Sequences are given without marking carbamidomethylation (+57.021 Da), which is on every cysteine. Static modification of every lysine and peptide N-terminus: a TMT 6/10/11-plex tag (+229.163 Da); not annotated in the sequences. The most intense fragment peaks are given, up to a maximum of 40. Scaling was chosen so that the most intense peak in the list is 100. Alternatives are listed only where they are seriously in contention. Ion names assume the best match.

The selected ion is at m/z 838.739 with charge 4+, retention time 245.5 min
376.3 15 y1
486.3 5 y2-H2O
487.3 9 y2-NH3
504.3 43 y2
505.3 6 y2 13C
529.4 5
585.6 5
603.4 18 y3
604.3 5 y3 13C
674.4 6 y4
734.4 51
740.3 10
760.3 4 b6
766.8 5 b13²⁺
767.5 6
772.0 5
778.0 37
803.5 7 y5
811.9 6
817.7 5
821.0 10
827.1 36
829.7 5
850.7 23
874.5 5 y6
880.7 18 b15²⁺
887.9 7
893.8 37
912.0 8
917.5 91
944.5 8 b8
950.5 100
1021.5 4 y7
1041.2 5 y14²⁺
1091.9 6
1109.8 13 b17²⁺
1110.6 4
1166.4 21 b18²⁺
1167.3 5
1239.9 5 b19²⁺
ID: TAVDSGIALLTNFQVTKLFAEAVQK
Estimated probability: 99%
Next best: n/a
Modifications: only the fixed ones
Explained intensity: 31%
Taxon: Rattus norvegicus

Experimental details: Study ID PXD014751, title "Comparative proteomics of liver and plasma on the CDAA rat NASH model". The analysed material came from Rattus norvegicus. The sample: strain: Han Wistar (RjHan:WI); time: 12 weeks on diet; diet: CDAA and CSAA animals mixed in one TMT plex. The sample was digested using trypsin. The mass spectrometer used was Orbitrap Fusion Lumos, with CID as the fragmentation method. Fragment m/z values are accurate only to about 0.5.